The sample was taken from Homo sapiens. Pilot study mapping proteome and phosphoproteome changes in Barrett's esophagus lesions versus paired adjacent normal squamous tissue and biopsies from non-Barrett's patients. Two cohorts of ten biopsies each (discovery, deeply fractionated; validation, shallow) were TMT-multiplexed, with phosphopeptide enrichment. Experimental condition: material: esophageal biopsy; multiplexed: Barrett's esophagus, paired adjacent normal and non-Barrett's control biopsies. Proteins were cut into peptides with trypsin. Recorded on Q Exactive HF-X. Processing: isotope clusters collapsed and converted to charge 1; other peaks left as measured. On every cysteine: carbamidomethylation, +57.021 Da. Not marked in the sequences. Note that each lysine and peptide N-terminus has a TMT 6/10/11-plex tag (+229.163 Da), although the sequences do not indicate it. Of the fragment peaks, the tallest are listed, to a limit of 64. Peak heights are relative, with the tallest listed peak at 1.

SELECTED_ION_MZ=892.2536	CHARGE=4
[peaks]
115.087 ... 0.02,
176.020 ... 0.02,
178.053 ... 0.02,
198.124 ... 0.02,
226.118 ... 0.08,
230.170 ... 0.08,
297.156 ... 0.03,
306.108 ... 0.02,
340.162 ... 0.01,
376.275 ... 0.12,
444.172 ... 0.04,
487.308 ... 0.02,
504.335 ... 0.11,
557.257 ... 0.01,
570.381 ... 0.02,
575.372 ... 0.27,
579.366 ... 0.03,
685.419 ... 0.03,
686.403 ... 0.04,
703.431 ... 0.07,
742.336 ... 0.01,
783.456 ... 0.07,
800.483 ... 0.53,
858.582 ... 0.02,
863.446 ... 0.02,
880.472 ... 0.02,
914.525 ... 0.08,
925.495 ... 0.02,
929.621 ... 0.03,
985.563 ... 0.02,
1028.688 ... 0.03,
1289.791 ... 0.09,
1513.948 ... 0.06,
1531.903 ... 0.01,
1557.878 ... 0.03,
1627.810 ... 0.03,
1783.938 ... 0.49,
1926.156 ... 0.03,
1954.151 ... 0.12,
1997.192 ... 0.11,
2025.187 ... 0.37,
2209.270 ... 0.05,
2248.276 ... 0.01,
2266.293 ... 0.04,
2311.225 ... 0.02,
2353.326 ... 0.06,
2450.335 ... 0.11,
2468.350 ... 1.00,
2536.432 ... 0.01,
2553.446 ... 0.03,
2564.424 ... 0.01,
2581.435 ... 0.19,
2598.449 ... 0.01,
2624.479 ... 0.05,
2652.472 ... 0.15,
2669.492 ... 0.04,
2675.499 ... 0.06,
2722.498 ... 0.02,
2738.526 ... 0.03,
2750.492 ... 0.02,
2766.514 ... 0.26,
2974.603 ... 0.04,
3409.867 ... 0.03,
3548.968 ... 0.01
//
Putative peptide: LKASAVESLRPSQQAPSGSDLANPQAQK
Probability correct: 99%
Not ruled out: none
Theoretical neutral mass: 3564.9832 Da | Precursor mass error: +0.6 ppm | Bond coverage: 18 of 27 | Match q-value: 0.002 | Taxon: Homo sapiens | Precursor neutral mass: 3564.985 Da
Annotation: {"int(PQ-CO)": 198.124, "int(PQ)": 226.118, "whole tag": 230.170, "int(QAP)": 297.156, "int(NPQ)": 340.162, "y1": 376.275, "int(PSGSD)": 444.172, "y2-NH3": 487.308, "y2": 504.335, "int(PSGSDL)": 557.257, "y3": 575.372, "b7^2": 579.366, "y4-H2O": 685.419, "y4-NH3": 686.403, "y4": 703.431, "y5-NH3": 783.456, "y5": 800.483, "b4": 858.582, "y6": 914.525, "b5": 929.621, "y7": 985.563, "b6": 1028.688, "b10": 1513.948, "a14": 1926.156, "b14": 1954.151, "a15": 1997.192, "b15": 2025.187, "b17": 2209.270, "b18-H2O": 2248.276, "b18": 2266.293, "b19": 2353.326, "b20-H2O": 2450.335, "b20": 2468.350, "a21": 2553.446, "b21-NH3": 2564.424, "b21": 2581.435, "a22": 2624.479, "b22": 2652.472, "a23": 2738.526, "b23": 2766.514, "b25-NH3": 2974.603}